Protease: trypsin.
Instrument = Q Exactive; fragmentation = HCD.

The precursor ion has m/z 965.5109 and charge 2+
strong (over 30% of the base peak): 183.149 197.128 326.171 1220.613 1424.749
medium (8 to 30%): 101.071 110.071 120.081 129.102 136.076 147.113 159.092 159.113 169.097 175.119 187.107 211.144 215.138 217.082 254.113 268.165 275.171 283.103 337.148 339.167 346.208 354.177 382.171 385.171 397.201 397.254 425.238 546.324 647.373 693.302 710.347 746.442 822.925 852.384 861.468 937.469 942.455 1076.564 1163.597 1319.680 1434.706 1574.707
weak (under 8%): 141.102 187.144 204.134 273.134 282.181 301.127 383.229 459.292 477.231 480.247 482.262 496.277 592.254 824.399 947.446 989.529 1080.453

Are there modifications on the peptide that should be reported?
None to report.

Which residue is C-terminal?
The residue is lysine (K).

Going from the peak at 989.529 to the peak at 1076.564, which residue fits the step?
They sit 87.035 apart, and that matches serine (S) (residue mass 87.032).

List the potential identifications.
LTAPIDVGSSQDVTSLAGAK
Confidence: secure

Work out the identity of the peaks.
  326.17 internal PID
  1220.61 y13
  197.13 b2-H2O
  1434.71 y15
  425.24 internal PIDV
  346.21 y4
  647.37 y7
  129.10 y1-H2O
  1319.68 y14
  1163.60 y12
  275.17 y3
  268.17 b3-H2O
  546.32 y6
  1076.56 y11
  822.93 y17^2
  147.11 y1
  861.47 y9
  746.44 y8
  101.07 immonium Q
  215.14 b2
  459.29 y5
  482.26 internal PIDVG
  383.23 b4
  989.53 y10
  187.14 a2
  282.18 internal API

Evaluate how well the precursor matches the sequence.
Against the calculated m/z of 965.5100, the error is +0.9 ppm.

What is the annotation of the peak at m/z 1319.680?
m/z: 1319.680 | Ion: y14 | Description: the last 14 residues (VGSSQDVTSLAGAK), charge 1+

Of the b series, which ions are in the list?
b2 and b4.